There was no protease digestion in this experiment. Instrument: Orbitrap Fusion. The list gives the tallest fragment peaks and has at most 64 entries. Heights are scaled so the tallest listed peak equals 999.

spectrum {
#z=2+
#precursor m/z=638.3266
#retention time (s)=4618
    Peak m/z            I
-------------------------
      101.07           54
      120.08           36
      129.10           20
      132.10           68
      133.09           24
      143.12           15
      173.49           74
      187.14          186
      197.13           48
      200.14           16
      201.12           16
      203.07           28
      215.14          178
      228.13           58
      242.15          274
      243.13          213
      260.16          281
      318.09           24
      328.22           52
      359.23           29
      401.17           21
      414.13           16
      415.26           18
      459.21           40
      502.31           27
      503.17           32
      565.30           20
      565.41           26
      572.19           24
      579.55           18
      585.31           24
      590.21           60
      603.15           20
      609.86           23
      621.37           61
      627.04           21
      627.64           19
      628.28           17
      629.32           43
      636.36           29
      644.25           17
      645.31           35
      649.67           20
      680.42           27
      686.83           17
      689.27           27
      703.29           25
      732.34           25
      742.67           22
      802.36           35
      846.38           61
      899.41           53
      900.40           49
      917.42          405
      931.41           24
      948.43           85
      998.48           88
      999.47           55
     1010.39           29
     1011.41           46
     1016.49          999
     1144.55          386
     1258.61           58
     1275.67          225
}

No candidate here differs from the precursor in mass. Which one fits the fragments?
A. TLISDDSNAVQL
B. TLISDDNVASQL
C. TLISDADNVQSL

A - TLISDDSNAVQL. The b and y ion matches total 13 for A, 9 for B and 6 for C.

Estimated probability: 99%
Matched peaks:
- b10, 1016.49
- b9, 917.42
- b11, 1144.55
- y2, 260.16
- y2-H2O, 242.15
- y2-NH3, 243.13
- a2, 187.14
- b2, 215.14
- b10-H2O, 998.48
- y9, 948.43
- y1, 132.10
- b8, 846.38
- VQ internal, 228.13
- b10-NH3, 999.47
- Imm-Q, 101.07
- b9-H2O, 899.41
- b3, 328.22
- b9-NH3, 900.40
- b2-H2O, 197.13
- precursor-H2O^2, 629.32
- b6, 645.31
- y3, 359.23
- SD internal, 203.07
- b7, 732.34
- SDD internal, 318.09
- b4, 415.26
- VQ-CO internal, 200.14
- IS internal, 201.12